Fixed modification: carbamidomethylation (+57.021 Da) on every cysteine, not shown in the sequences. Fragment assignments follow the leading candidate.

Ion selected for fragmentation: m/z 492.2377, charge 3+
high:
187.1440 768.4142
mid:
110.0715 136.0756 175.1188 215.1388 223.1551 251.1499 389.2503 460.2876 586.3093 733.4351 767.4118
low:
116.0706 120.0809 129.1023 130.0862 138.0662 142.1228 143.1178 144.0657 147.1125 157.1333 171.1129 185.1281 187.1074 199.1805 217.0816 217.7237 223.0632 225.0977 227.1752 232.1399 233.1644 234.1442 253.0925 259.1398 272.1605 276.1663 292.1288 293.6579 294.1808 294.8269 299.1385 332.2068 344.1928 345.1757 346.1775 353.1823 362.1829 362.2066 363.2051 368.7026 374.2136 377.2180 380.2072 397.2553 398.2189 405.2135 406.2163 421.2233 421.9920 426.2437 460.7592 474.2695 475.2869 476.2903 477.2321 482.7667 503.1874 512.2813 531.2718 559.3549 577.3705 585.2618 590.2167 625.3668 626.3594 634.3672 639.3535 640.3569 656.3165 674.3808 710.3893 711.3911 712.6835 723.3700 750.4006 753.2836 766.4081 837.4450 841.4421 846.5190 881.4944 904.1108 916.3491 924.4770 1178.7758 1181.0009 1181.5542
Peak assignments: 110.07 [H immonium] | 136.08 [Y immonium] | 175.12 [y1] | 259.14 [y2-NH3] | 276.17 [y2] | 299.14 [a2] | 389.25 [y3] | 460.29 [y4] | 503.19 [int. HSYD] | 531.27 [y9++] | 559.35 [y5] | 656.32 [y11++] | 674.38 [y6] | 837.45 [y7] | 916.35 [b7] | 924.48 [y8]
Leading candidate: YYSHSYDVAITR
P(correct): 0.99
Mods: none
Chemical formula: C67H95N17O21
Monoisotopic mass: 1473.6888 Da
Explained intensity: 21%
Bonds covered: 10 of 11
Protein's organism: Phaffia rhodozyma
Neutral mass: 1473.691 Da
Order taken from the database: Y2-S3

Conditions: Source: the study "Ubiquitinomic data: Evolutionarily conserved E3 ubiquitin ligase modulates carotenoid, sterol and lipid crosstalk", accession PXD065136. Sample from Phaffia rhodozyma. Sample conditions: strain: CBS 6938; material: cells; time: 12 h culture; extract: K-ε-GG ubiquitin remnant peptide enrichment. Peptides were produced with trypsin as the protease. Acquired on Q Exactive HF-X with HCD.